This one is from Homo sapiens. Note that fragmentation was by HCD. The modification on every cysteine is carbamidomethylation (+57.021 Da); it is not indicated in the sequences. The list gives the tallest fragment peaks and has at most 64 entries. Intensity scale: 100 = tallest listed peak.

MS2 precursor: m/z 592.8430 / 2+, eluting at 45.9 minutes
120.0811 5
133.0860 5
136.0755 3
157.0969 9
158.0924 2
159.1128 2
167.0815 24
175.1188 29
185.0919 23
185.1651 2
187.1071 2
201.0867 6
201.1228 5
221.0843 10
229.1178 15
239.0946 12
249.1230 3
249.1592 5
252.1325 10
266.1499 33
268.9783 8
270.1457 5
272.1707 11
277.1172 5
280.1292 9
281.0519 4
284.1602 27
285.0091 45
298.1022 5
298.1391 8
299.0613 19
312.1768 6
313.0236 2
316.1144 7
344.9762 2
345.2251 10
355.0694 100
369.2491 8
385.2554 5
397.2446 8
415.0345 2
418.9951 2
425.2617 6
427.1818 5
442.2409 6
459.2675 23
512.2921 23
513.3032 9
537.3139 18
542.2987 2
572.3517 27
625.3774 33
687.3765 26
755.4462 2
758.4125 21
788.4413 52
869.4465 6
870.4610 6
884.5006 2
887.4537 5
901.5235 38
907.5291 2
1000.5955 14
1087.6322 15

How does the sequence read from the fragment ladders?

Since the precursor at m/z 592.8430 has charge 2+, its neutral mass is 1183.671 Da.

The y ions, taken from the C-terminus, build up from water plus a proton (19.018):
y1 175.1188: +156.1010 = R
y2 312.1768: +137.0580 = H
y3 425.2617: +113.0849 = L/I
y4 512.2921: +87.0304 = S
y5 625.3774: +113.0853 = L/I
y6 788.4413: +163.0639 = Y
y7 901.5235: +113.0822 = L/I
y8 1000.5955: +99.0720 = V
y9 1087.6322: +87.0367 = S
Going from the last y ion to the whole peptide (MH+): 97.05 = P

Reading the b ions from the N-terminus, with a proton (1.007) as the start:
b2 185.0919: +184.0846 = a mass that would fit P + S
b3 284.1602: +99.0683 = V
b4 397.2446: +113.0844 = L/I

Assigned peptide PSVLYISLHR, theoretical mass 1183.671 Da. The masses do not tell L from I, so that choice is not read from the ladders.

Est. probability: 99%
Fragment assignments: 175.1188: y1 +R, 312.1768: y2 +H, 425.2617: y3 +L, 512.2921: y4 +S, 625.3774: y5 +I, 788.4413: y6 +Y, 901.5235: y7 +L, 1000.5955: y8 +V, 1087.6322: y9 +S, 185.0919: b2 +PS, 284.1602: b3 +V, 397.2446: b4 +L, 158.0924: y1-NH3, 884.5006: y7-NH3, 167.0815: b2-H2O, 266.1499: b3-H2O, 542.2987: b5-H2O, 157.0969: a2, 369.2491: a4, 159.1128: internal SV-CO, 187.1071: internal SV, 201.1228: internal IS, 136.0755: Y immonium